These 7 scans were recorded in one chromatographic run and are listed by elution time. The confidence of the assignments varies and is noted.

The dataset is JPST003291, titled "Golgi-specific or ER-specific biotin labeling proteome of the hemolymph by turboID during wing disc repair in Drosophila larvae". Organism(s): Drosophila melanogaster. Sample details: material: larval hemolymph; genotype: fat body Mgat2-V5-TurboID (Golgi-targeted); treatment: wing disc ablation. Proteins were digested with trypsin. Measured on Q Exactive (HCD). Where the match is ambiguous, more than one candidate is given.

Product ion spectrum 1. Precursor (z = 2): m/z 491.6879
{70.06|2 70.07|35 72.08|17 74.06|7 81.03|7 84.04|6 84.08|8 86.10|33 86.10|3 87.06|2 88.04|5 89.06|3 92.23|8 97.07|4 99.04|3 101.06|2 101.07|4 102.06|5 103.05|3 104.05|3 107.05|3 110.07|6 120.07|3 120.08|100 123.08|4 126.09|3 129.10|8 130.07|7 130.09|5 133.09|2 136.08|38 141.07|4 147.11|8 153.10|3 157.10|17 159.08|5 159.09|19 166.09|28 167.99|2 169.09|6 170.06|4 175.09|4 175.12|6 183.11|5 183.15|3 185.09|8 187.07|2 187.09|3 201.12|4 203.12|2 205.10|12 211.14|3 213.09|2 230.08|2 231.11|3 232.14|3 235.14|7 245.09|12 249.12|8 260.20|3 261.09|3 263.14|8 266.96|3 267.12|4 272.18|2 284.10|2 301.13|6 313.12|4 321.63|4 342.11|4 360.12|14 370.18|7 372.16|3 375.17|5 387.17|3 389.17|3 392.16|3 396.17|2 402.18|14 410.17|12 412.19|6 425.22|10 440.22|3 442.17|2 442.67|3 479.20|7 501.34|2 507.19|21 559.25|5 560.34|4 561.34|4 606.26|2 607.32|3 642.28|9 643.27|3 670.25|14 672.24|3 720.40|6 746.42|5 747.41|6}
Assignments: none made
Interpretation: not identified
Neutral mass: 981.361 Da

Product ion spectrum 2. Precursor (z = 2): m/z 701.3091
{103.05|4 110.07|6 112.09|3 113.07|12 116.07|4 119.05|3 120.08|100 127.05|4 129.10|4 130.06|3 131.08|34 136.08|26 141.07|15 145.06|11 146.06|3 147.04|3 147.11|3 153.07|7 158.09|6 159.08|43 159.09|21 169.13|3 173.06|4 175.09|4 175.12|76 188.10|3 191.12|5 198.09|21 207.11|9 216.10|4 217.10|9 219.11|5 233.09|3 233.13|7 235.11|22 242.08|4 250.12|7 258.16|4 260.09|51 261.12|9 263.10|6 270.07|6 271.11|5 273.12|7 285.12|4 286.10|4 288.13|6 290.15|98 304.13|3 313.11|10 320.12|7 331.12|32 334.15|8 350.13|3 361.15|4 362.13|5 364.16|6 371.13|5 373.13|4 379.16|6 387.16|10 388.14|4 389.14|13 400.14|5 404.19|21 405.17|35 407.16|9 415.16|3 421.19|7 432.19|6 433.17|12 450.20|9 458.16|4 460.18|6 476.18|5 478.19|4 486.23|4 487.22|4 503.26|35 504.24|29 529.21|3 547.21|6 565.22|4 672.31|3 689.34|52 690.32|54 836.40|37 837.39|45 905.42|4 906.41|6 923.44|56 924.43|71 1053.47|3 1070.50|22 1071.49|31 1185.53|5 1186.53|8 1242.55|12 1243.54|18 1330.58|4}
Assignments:
y1 +R	175.12
y2 +D	290.15
y3 +N[Deamidated]	405.17
y4 +V	504.24
y5 +W	690.32
y6 +F	837.39
y7 +S	924.43
y8 +F	1071.49
y9 +D	1186.53
y10 +G	1243.54
y11 +S	1330.58
b2 +AS	159.08
b3 +G	216.10
b4 +D	331.12
b5 +F	478.19
b6 +S	565.22
y1-NH3	158.09
y2-NH3	273.12
y3-H2O	387.16
y3-NH3	388.14
y4-H2O	486.23
y4-NH3	487.22
y5-H2O	672.31
y7-H2O	906.41
y8-H2O	1053.47
b2-H2O	141.07
b3-H2O	198.09
b4-H2O	313.11
b5-H2O	460.18
b6-H2O	547.21
a2	131.08
a3	188.10
a5	450.20
int. SG-H2O	127.05
int. SG	145.06
int. GD	173.06
int. FS-CO	207.11
int. FS-H2O	217.10
int. FS	235.11
int. SGD-H2O	242.08
int. SGD	260.09
int. DF	263.10
int. GDF	320.12
int. FW	334.15
int. DFS	350.13
int. SGDF	407.16
int. SFW	421.19
Imm-R-NH3	112.09
Imm-F	120.08
Imm-W	159.09
Interpretation: ASGDFSFWVN[Deamidated]DR
Confidence: 0.95
Lower-ranked matches: -
Elemental formula: C63H84N16O21 | Explained intensity: 67% | Neutral mass: 1400.604 Da | Stretches of unproven order: none

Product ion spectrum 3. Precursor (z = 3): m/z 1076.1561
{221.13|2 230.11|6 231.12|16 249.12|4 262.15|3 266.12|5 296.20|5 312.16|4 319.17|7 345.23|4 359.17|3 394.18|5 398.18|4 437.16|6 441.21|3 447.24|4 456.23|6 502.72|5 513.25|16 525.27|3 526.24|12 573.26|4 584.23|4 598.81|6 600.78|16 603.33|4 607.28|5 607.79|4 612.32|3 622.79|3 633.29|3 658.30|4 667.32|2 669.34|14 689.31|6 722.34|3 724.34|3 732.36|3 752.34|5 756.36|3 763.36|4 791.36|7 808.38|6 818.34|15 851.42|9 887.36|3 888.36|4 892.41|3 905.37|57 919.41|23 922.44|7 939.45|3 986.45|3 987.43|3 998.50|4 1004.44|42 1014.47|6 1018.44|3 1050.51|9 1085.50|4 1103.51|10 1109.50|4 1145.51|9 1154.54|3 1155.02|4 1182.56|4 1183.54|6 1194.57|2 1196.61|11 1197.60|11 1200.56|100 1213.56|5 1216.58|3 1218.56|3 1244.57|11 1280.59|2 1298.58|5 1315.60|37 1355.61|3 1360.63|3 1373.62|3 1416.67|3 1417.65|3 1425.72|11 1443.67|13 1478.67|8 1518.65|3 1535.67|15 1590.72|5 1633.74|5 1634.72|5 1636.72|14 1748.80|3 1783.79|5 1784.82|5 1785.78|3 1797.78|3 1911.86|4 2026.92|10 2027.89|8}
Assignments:
y2 +SR	262.15
y3 +G	319.17
y4 +H	456.23
y5 +G	513.25
y6 +V	612.32
y7 +G	669.34
y8 +C[+45.9877]	818.34
y9 +S	905.37
y10 +V	1004.44
y10²⁺	502.72
y11 +V	1103.51
y12 +P	1200.56
y12²⁺	600.78
y14 +YD	1478.67
y15 +G	1535.67
y16 +T	1636.72
y17 +F	1783.79
y17²⁺	892.41
y22²⁺	1154.54
y23²⁺ +Q	1218.56
b2 +MV	231.12
b3 +Y	394.18
b6 +PYH	791.36
b7 +Q	919.41
b9 +PE	1145.51
b9²⁺	573.26
b10 +V	1244.57
b10²⁺	622.79
b11 +A	1315.60
b11²⁺	658.30
b12 +Q	1443.67
b12²⁺	722.34
b13 +F	1590.72
b15 +TG	1748.80
b16 +Y	1911.86
b17 +D	2026.92
y9-H2O	887.36
y9-NH3	888.36
y11-H2O	1085.50
y12-H2O	1182.56
y12-NH3	1183.54
y15-NH3	1518.65
b11-NH3	1298.58
a6	763.36
a10	1216.58
int. FT-CO	221.13
int. FT	249.12
int. HQ	266.12
int. PVV	296.20
int. DPV	312.16
int. PYH	398.18
int. TGYD	437.16
int. PEVAQ	525.27
int. PYHQ	526.24
int. PYHQPE	752.34
Interpretation: MVYPYHQPEVAQFTGYDPVVSC[+45.9877]GVGHGSR
Confidence: 0.90
Lower-ranked matches: -
Neutral mass: 3225.446 Da

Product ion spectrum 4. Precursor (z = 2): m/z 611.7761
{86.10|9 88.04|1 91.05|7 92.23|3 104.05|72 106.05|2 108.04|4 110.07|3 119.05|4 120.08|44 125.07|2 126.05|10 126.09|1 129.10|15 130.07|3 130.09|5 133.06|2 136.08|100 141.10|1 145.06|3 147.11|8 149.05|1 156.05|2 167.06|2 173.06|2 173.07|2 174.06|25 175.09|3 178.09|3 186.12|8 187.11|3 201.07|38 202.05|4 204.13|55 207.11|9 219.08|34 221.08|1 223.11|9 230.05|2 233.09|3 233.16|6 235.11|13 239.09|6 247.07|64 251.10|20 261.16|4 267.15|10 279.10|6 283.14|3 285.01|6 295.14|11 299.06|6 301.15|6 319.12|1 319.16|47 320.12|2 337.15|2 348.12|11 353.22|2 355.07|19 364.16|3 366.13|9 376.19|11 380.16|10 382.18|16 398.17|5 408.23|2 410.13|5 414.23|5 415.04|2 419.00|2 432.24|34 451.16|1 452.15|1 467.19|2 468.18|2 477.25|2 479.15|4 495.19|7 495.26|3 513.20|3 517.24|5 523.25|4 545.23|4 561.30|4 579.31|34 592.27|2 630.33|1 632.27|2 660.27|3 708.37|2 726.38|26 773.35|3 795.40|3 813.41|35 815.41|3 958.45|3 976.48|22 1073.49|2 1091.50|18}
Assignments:
y1 +K	147.11
y2 +G	204.13
y3 +D	319.16
y4 +L	432.24
y5 +F	579.31
y6 +F	726.38
y7 +S	813.41
y8 +Y	976.48
y9 +D	1091.50
b2 +MD	247.07
b3 +Y	410.13
y1-H2O	129.10
y1-NH3	130.09
y2-H2O	186.12
y2-NH3	187.11
y3-H2O	301.15
y4-H2O	414.23
y5-H2O	561.30
y6-H2O	708.37
y7-H2O	795.40
y9-H2O	1073.49
a2	219.08
int. DG-CO	145.06
int. DG	173.06
int. SF-CO	207.11
int. YS-CO	223.11
int. YS-H2O	233.09
int. FL-CO	233.16
int. SF	235.11
int. YS	251.10
int. FL	261.16
int. FF-CO	267.15
int. DY	279.10
int. FF	295.14
int. DYS-H2O	348.12
int. SFF-H2O	364.16
int. DYS	366.13
int. FLD	376.19
int. YSF-H2O	380.16
int. SFF	382.18
int. YSF	398.17
int. FFL	408.23
int. SFFL	495.26
int. DYSF	513.20
int. FFLD	523.25
int. YSFF	545.23
Imm-L/I	86.10
Imm-D	88.04
Imm-M	104.05
Imm-F	120.08
Imm-Y	136.08
Interpretation: MDYSFFLDGK
Confidence: 0.99
Lower-ranked matches: -
Elemental formula: C57H79N11O17S | Explained intensity: 79% | Neutral mass: 1221.538 Da | Specificity: one end was not made by the enzyme | Stretches of unproven order: none

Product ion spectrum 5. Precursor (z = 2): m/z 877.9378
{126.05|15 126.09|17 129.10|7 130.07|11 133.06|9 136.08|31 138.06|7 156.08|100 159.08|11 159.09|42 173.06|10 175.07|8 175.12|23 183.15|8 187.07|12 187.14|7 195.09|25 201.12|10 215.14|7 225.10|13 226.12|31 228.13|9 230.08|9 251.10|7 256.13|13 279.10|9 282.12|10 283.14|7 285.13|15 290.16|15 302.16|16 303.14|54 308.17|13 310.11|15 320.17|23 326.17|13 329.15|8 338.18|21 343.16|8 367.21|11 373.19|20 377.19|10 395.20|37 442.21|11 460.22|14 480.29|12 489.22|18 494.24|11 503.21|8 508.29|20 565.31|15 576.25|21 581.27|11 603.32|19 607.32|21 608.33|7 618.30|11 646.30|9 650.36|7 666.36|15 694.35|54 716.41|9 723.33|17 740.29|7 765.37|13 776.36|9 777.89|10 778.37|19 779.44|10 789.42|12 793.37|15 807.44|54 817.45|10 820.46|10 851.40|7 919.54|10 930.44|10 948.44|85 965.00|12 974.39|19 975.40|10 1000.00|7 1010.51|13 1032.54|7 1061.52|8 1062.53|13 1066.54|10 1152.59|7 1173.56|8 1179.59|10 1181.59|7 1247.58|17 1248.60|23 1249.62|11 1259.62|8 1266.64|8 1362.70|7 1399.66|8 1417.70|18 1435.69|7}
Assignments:
y1 +H	156.08
y2 +F	303.14
y3 +W	489.22
y4 +S	576.25
y5 +F	723.33
y7 +PQ	948.44
y8 +I	1061.52
y10 +GE	1247.58
y12 +GL	1417.70
y13²⁺ +H	777.89
b2 +LS	201.12
b3 +H	338.18
b4 +G	395.20
b5 +L	508.29
b6 +G	565.31
b7 +E	694.35
b8 +I	807.44
b10 +PQ	1032.54
b12 +FS	1266.64
y2-H2O	285.13
y7-H2O	930.44
b3-H2O	320.17
b4-H2O	377.19
b8-H2O	789.42
b12-NH3	1249.62
b13-NH3	1435.69
a4	367.21
a5	480.29
a7	666.36
a8	779.44
int. GE-CO	159.08
int. GE	187.07
int. HG	195.09
int. SH	225.10
int. PQ	226.12
int. GLG	228.13
int. SHG	282.12
int. HGL	308.17
int. PQF	373.19
int. PQFS	460.22
int. PQFSW	646.30
Imm-W	159.09
Interpretation: LSHGLGEIPQFSWFH
Confidence: 0.99
Lower-ranked matches: -
Elemental formula: C84H115N21O21 | Explained intensity: 58% | Neutral mass: 1753.861 Da | Specificity: one end was not made by the enzyme | Stretches of unproven order: L1-S2, P9-Q10

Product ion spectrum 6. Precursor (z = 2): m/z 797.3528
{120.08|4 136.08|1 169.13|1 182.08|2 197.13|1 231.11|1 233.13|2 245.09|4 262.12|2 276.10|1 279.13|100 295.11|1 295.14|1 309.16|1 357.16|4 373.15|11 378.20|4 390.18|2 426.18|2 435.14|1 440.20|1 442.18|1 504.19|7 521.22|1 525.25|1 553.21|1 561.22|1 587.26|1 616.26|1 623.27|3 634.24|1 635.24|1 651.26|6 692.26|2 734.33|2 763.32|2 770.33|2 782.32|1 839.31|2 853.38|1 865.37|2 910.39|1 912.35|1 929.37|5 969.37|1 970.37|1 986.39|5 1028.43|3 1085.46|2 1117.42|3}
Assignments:
y1 +Y	182.08
y2 +P	279.13
y3 +V	378.20
b5	561.22
b6 +M	692.26
b7 +F	839.31
b8 +F	986.39
b9 +M	1117.42
b8-NH3	969.37
int. VP-CO	169.13
int. VP	197.13
int. MV	231.11
int. PM[Oxidation]	245.09
int. M[Oxidation]Q	276.10
int. FF	295.14
int. PM[Oxidation]Q	373.15
int. MFF	426.18
int. MPM[Oxidation]Q	504.19
int. FFMV	525.25
int. PM[Oxidation]QMF	651.26
Imm-F	120.08
Imm-Y	136.08
Interpretation: GMPM[Oxidation]QMFFMVVPY
Confidence: 0.50
Lower-ranked matches: GM[Oxidation]PMQMFFMVVPY [0.35]; GMPMQM[Oxidation]FFMVVPY [0.10]
Neutral mass: 1592.691 Da

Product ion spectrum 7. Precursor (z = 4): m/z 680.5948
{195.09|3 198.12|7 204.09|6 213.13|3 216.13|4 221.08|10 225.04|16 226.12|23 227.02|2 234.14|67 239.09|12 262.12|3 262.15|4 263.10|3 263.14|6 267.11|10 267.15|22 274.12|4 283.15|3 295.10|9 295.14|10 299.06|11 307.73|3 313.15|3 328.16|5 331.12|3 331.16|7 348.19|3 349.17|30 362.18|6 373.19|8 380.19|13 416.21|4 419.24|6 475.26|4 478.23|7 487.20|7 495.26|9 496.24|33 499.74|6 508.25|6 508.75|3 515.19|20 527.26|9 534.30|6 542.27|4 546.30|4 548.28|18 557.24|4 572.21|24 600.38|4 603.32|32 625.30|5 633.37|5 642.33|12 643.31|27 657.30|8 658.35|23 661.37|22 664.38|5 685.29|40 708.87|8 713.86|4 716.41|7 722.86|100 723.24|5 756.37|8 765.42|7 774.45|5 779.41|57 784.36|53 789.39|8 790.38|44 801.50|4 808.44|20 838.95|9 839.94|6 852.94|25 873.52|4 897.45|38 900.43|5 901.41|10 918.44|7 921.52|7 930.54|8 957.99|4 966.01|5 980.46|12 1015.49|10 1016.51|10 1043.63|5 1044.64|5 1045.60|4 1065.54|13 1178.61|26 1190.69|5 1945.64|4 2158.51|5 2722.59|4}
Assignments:
y2 +SK	234.14
y3 +N[Deamidated]	349.17
y4 +F	496.24
y5 +F	643.31
y6 +F	790.38
y7 +Q	918.44
y8 +P	1015.49
b4	515.19
b5 +G	572.21
b6 +L	685.29
b7 +V	784.36
b8 +L	897.45
b10 +PA	1065.54
b11 +I	1178.61
b12²⁺ +H	658.35
b13²⁺ +E	722.86
b14²⁺ +I	779.41
b15²⁺ +F	852.94
y2-H2O	216.13
y3-H2O	331.16
y4-H2O	478.23
y5-H2O	625.30
y5-H2O²⁺	313.15
y7-H2O	900.43
y7-NH3	901.41
y8-NH3²⁺	499.74
b13-H2O²⁺	713.86
a4	487.20
a6	657.30
a7	756.37
int. HG	195.09
int. PQ-CO	198.12
int. PQ	226.12
int. DF	263.10
int. HE	267.11
int. FF-CO	267.15
int. FF	295.14
int. IHE-H2O	362.18
int. FPQ	373.19
int. IHE	380.19
int. PAIH	419.24
int. HEIF	527.26
int. PAIHE	548.28
int. FFFN[Deamidated]	557.24
int. PAIHEI	661.37
Interpretation: DDFHGLVLPAIHEIFPQFFFN[Deamidated]SK
Confidence: 0.99
Lower-ranked matches: -
Elemental formula: C132H183N29O34 | Explained intensity: 71% | Neutral mass: 2718.350 Da | Stretches of unproven order: D1-H4, P9-A10, S22-K23